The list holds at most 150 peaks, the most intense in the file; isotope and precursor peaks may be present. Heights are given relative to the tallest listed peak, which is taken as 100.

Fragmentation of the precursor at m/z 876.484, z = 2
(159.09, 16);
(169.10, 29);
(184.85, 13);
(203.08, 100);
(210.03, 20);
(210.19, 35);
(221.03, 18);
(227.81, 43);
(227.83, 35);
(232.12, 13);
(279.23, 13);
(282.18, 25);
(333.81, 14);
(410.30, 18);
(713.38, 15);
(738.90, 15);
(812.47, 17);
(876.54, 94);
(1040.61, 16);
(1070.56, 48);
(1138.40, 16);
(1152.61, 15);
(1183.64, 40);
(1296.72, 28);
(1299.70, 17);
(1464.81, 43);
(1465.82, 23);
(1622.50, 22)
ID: TSVPALIEEIYTFLR
Certainty: 90%
Modified residues: none; Theoretical neutral mass: 1750.9505 Da; Stretches of unproven order: T1-V3, P4-A5, I10-R15
Peak annotations: 812.47 = y(6), 1070.56 = y(8), 1183.64 = y(9), 1296.72 = y(10), 1464.81 = y(12), 1299.70 = b(12)-18, 282.18 = int. PAL, 1465.82 = y(12) 13C

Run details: For digestion, trypsin was used. Analysis was carried out on Orbitrap Exploris 240.